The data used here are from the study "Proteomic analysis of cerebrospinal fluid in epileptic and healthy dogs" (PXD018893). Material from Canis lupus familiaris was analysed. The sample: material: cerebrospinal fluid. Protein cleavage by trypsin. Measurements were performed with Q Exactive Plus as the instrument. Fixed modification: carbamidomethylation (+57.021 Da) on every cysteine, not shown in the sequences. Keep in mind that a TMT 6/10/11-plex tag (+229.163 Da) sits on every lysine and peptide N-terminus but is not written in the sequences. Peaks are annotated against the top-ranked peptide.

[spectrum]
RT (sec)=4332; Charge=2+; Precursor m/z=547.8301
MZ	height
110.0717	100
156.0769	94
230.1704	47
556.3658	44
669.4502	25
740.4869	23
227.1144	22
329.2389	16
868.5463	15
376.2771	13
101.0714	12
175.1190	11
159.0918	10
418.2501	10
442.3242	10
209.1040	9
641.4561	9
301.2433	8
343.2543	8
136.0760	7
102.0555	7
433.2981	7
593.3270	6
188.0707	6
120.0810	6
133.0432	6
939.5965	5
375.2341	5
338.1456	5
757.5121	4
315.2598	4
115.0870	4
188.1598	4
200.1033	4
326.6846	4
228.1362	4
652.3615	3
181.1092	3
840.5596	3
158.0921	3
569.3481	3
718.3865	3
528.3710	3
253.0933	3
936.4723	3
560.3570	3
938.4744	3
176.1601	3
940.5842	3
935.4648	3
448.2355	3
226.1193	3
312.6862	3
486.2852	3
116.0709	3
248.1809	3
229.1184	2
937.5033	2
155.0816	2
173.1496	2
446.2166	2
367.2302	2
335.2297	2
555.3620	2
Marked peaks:
156.0769: y1 +H
227.1144: y2 +A
329.2389: b1 +V
442.3242: b2 +L
556.3658: b3 +N
669.4502: b4 +I
740.4869: b5 +A
868.5463: b6 +Q
209.1040: y2-H2O
338.1456: y3-NH3
301.2433: a1
528.3710: a3
641.4561: a4
200.1033: AQ internal
228.1362: LN internal
101.0714: Q immonium
110.0717: H immonium
230.1704: whole tag
Best match: VLNIAQAH
Confidence in the match: 0.99
Chemical formula: C46[13C]4H84N13[15N]O13
Share of listed intensity explained: 69%
Protein: Monocyte differentiation antigen CD14 (CD14, A0A8C0RD82)
Organism: Canis lupus
Observed mass: 1093.646 Da
Residues the ladder does not order: none